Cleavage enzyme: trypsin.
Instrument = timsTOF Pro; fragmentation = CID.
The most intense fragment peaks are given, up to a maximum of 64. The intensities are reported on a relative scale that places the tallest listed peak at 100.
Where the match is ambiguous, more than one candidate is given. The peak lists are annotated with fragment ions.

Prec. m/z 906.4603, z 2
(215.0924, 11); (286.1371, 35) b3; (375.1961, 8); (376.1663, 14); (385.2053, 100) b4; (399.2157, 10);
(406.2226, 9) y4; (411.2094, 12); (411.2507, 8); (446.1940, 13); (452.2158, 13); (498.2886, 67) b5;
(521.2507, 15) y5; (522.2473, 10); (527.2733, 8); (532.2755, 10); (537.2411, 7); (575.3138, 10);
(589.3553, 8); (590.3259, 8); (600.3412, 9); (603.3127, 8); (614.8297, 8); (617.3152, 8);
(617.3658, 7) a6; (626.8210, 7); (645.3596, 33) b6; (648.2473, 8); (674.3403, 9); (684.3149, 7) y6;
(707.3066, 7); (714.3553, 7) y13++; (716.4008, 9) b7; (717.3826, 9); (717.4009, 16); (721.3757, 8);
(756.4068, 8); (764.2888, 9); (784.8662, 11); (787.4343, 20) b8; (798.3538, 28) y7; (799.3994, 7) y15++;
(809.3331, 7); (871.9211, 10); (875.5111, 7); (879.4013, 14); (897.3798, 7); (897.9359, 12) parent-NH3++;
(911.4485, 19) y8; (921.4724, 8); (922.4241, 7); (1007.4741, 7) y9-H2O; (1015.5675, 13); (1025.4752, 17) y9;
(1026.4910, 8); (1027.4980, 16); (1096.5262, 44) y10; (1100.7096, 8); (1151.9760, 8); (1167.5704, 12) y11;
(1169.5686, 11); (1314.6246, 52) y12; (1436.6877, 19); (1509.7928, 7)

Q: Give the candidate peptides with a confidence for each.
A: DVAVIFAANINYDTGTK, probability 99%

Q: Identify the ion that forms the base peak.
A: The ion observed at m/z 385.2053 is b4. It represents the first 4 residues (DVAV), charge 1+.